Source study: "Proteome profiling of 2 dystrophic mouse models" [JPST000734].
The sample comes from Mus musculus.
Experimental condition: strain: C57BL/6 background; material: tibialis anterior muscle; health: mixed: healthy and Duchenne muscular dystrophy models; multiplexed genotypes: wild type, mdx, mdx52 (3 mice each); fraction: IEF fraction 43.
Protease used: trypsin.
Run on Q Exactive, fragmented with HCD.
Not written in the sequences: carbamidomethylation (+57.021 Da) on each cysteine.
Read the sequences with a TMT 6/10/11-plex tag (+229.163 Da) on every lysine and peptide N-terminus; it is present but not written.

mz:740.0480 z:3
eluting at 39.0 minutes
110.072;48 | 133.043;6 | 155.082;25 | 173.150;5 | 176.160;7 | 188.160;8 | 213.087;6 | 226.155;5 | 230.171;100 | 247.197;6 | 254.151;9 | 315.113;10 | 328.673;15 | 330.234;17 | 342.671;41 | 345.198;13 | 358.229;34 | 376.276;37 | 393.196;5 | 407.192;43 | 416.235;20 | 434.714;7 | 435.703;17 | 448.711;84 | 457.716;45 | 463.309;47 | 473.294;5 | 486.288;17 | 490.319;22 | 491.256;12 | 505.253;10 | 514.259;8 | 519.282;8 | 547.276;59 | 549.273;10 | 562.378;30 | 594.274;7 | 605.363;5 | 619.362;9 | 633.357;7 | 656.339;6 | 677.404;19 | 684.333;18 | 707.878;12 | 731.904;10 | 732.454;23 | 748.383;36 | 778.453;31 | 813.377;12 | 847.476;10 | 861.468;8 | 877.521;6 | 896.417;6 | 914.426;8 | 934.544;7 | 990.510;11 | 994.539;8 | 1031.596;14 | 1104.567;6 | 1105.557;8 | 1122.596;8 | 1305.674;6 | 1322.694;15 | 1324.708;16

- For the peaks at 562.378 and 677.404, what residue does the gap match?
  Difference 115.026, in line with aspartate (D) (residue mass 115.027).

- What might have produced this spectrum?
  * DAMHETLCPGVTDVSK | near certain

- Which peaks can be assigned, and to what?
  cleaved tag 230.171 | b6-H2O^2 448.711 | b3 547.276 | immonium H 110.072 | y2 463.309 | b6^2 457.716 | b5^2 407.192 | b4^2 342.671 | y1 376.276 | y5 778.453 | y3 562.378 | internal PG 155.082 | b2 416.235 | y4 677.404 | b4 684.333 | y8 1031.596 | b1 345.198 | b5 813.377 | b7-H2O^2 505.253 | internal CPG 315.113 | internal PGV 254.151 | a3 519.282 | b6 914.426 | b7^2 514.259 | y7 934.544 | b8^2 594.274 | a4 656.339 | b6-H2O 896.417 | immonium C(cam) 133.043 | y6 877.521

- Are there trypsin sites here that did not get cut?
  None were missed.

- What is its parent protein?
  Collagen alpha-3(VI) chain (Col6a3, E9PWQ3), residues 1815 to 1830.

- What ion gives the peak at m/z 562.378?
  m/z 562.378 is assigned as y3, that is, the last 3 residues (VSK), charge 1+.